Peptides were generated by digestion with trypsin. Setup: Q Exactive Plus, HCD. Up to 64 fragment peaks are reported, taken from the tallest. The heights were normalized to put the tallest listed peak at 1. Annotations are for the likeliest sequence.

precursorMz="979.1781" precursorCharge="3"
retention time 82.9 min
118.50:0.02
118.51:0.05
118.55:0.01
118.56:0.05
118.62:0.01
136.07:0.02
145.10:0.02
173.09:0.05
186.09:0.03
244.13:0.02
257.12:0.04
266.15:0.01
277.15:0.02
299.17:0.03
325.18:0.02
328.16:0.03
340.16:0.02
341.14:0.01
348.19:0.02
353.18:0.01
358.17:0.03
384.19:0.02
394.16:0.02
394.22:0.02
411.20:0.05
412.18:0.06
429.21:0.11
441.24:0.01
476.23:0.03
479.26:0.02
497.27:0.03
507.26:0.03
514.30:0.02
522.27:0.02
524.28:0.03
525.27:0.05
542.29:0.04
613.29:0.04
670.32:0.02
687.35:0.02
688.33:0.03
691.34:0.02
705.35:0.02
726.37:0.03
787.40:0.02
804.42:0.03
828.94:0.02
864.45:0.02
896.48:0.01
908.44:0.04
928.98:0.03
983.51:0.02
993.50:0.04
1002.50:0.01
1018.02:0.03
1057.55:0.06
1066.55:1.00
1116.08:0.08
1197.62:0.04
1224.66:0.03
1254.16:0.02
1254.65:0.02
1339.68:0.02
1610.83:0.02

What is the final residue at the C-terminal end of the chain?
Lysine, i.e. K.

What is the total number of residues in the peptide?
A total of 28 residues.

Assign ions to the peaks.
immonium Y (136.07); a2 (145.10); b2 (173.09); int(AN) (186.09); b3 (244.13); int(QQ) (257.12); int(PPA) (266.15); int(IY) (277.15); int(NAI) (299.17); int(AQQ) (328.16); b4-H2O (340.16); b4-NH3 (341.14); int(AIY) (348.19); b4 (358.17); b5-H2O (411.20); b5-NH3 (412.18); b5 (429.21); y4 (476.23); a6 (514.30); int(PPAQQ) (522.27); b6-H2O (524.28); b6-NH3 (525.27); b6 (542.29); y5 (613.29); b7-H2O (687.35); b7-NH3 (688.33); b7 (705.35); y6 (726.37); b8-NH3 (787.40); b8 (804.42); y8 (896.48); y9 (983.51); y19(2+) (1018.02); y20-H2O(2+) (1057.55); y20(2+) (1066.55); y21(2+) (1116.08); b12 (1197.62); y11 (1224.66); y23(2+) (1254.16); y12 (1339.68); y15 (1610.83)

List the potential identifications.
TAANAIYVPPAQQGTIDLQSGILHAEEK
Probability: 0.99

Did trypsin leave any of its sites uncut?
No missed cleavages.

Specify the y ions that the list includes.
y4, y5, y6, y8, y9, y11, y12, y15, y19, y20, y21 and y23.